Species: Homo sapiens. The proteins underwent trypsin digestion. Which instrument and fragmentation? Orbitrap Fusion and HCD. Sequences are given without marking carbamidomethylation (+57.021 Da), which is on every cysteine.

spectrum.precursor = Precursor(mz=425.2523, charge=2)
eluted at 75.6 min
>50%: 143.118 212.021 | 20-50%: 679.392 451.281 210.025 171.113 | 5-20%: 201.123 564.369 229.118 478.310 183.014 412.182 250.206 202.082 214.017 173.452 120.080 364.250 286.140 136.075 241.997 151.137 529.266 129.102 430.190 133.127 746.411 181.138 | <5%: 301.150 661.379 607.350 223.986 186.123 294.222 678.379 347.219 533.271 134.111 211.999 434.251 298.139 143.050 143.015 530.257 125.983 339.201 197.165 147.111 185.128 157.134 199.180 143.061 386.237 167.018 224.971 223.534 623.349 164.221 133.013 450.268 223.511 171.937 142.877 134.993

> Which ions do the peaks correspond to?
151.137	y1 +K(+4.03)
250.206	y2 +V
364.250	y3 +N
451.281	y4 +S
564.369	y5 +I
679.392	y6 +D
171.113	b2 +GL
286.140	b3 +D
133.127	y1-H2O
134.111	y1-NH3
347.219	y3-NH3
434.251	y4-NH3
661.379	y6-H2O
143.118	a2
201.123	internal-IS
202.082	internal-SN
229.118	internal-LD
301.150	internal-SNV
430.190	internal-DISN

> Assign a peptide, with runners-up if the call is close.
GLDISNVK(+4.03)
Confidence in the match: almost certain, 99%

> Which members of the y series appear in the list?
y1, y2, y3, y4, y5 and y6.

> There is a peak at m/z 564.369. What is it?
m/z 564.369 is y5: the last 5 residues (ISNVK), charge 1+.